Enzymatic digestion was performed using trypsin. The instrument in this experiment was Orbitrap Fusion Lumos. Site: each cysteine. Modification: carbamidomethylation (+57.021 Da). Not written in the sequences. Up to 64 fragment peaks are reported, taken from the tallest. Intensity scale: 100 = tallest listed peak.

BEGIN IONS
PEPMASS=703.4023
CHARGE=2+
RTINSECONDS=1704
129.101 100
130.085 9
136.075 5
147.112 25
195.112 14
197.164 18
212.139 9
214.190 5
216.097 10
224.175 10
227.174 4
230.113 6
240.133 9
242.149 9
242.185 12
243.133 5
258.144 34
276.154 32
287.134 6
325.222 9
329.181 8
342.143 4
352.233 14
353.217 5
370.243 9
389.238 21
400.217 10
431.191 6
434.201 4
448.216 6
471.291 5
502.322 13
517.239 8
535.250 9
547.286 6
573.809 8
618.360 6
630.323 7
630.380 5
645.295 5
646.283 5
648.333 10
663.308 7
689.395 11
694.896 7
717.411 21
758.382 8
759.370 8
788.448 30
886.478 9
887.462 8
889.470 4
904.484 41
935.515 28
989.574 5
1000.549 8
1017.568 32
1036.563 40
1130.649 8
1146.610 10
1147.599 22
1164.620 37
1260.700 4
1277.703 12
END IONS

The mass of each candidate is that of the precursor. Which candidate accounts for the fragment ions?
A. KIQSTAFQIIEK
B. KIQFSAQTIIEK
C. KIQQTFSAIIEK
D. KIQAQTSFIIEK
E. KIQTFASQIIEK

E

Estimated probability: 0.99
Explained peaks: 129.101: y1-H2O, 130.085: y1-NH3, 147.112: y1, 214.190: a2, 216.097: int(SQ), 224.175: b2-H2O, 227.174: int(II), 230.113: int(QT), 242.149: int(IQ), 242.185: b2, 243.133: int(IE), 258.144: y2-H2O, 276.154: y2, 287.134: int(ASQ), 329.181: int(SQI), 352.233: b3-H2O, 353.217: b3-NH3, 370.243: b3, 389.238: y3, 400.217: int(ASQI), 434.201: int(FASQ), 448.216: int(QTFA), 471.291: b4, 502.322: y4, 573.809: y10-H2O^2, 618.360: b5, 630.380: y5, 689.395: b6, 694.896: parent-NH3^2, 717.411: y6, 788.448: y7, 886.478: b8-H2O, 887.462: b8-NH3, 904.484: b8, 935.515: y8, 989.574: a9, 1000.549: b9-NH3, 1017.568: b9, 1036.563: y9, 1130.649: b10, 1146.610: y10-H2O, 1147.599: y10-NH3, 1164.620: y10, 1277.703: y11